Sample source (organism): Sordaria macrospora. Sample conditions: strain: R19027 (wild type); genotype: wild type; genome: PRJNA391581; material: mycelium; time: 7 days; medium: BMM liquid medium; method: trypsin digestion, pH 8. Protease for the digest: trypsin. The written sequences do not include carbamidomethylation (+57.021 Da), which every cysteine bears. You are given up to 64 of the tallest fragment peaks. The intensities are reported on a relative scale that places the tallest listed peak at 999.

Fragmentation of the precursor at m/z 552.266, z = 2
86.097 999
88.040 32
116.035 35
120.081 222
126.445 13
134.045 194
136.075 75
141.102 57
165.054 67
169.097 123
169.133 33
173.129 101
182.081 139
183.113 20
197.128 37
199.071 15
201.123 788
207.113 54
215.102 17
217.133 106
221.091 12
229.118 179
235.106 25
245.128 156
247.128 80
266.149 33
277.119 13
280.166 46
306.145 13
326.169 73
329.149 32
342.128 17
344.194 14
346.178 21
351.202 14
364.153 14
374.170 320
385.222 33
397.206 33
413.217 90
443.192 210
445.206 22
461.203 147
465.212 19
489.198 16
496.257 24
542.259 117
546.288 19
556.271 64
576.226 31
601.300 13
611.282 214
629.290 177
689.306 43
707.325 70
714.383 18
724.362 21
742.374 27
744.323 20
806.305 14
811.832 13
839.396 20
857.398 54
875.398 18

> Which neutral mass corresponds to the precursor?
1102.517 Da [(m/z − 1.00728) × 2].

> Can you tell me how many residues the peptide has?
Residues: 10.

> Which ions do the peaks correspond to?
86.097: immonium L/I, 201.123: a2, 374.170: PFE internal, 120.081: immonium F, 134.045: y1, 229.118: b2, 629.290: PAPFES internal, 245.128: PF internal, 461.203: PFES internal, 169.097: PA internal, 542.259: PAPFE internal, 217.133: PF-28 internal, 413.217: PAPF internal, 247.128: y2, 326.169: b3, 707.325: y6, 141.102: PA-28 internal, 857.398: b8, 689.306: y6-18, 116.035: y1-18, 266.149: PAP internal, 397.206: b4, 88.040: a1, 445.206: APFE internal, 839.396: b8-18, 875.398: y8, 277.119: FE internal

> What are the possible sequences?
DLPAPFESID
Estimated probability: 95%